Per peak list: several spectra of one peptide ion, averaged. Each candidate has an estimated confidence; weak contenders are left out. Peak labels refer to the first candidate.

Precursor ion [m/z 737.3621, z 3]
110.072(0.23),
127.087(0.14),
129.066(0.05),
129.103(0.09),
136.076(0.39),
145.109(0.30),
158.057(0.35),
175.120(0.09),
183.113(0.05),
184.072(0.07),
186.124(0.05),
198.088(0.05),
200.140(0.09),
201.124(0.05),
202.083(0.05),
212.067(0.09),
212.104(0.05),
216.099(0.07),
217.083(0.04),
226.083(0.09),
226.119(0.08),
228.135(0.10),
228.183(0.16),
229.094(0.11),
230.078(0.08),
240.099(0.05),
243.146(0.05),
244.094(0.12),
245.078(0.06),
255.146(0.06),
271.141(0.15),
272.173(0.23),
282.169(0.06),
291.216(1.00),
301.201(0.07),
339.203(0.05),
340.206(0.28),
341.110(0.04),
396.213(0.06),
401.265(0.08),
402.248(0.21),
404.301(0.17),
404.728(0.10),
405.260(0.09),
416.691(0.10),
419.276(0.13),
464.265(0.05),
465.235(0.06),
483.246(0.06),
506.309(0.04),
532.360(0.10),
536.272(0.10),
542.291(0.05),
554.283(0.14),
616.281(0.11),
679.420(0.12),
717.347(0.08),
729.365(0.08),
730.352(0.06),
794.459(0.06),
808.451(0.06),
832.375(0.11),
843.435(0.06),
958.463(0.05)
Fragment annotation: y1 291.216; y2 419.276; y3 532.360; y5 794.459; b1 282.169; b2 396.213; b3 483.246; b4 554.283; b5 717.347; b6 832.375; b6^2 416.691; y2-H2O 401.265; y2-NH3 402.248; b3-H2O 465.235; b4-H2O 536.272; internal NS-H2O 184.072; internal VQ-CO 200.140; internal NS 202.083; internal EN-CO 216.099; internal DE-CO 217.083; internal EN-H2O 226.083; internal VQ 228.135; internal NN 229.094; internal EN 244.094; internal DE 245.078; imm. H 110.072; imm. Y 136.076; whole tag 145.109
First choice: [iTRAQ4plex]-HNSAYDENNVQDFLQK[iTRAQ4plex]
How sure: 99%
Could also be: none found
Elemental formula: C90[13C]6H144N26[15N]2O32 | Matched intensity: 55% | Order not shown by the fragments: E7-Q11, D12-F13

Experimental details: organism=Plasmodium falciparum. Fragmentation mode: HCD.